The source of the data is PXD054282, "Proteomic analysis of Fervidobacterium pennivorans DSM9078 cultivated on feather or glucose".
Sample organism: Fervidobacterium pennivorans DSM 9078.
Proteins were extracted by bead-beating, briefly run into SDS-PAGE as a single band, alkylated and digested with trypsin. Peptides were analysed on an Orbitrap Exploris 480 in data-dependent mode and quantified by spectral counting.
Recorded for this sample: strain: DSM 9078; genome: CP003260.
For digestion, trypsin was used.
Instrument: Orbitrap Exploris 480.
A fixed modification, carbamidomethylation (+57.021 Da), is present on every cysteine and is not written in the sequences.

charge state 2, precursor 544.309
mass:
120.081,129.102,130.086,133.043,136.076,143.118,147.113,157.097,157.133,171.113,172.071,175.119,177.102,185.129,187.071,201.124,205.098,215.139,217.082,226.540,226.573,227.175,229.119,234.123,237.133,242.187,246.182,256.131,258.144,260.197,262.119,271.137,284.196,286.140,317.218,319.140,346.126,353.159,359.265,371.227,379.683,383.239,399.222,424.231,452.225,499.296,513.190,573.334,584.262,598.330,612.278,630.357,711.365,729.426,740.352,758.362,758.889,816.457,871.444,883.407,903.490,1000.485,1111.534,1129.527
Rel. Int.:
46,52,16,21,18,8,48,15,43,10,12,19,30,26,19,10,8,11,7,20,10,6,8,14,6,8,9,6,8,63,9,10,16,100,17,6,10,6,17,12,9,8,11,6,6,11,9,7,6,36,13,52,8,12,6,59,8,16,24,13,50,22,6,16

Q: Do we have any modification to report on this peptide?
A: No modifications to list.

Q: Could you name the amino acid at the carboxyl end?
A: Arginine (R)

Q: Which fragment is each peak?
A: y1 +R at 175.119; y5 at 573.334; y6 +G at 630.357; y7 +V at 729.426; y8 +S at 816.457; y9 +S at 903.490; b2 +AL at 185.129; a2 at 157.133

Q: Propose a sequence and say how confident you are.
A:
1. ALSSVGAEVVR - almost certain, 99%

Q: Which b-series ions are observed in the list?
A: b2.

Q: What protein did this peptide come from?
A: Subtilisin-like serine protease (Ferpe_1165, H9UCM0), residues 69 to 79.

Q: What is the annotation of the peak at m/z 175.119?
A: m/z 175.119 is assigned as y1, that is, the last residue (R), charge 1+.

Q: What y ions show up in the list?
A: y1, y5, y6, y7, y8 and y9.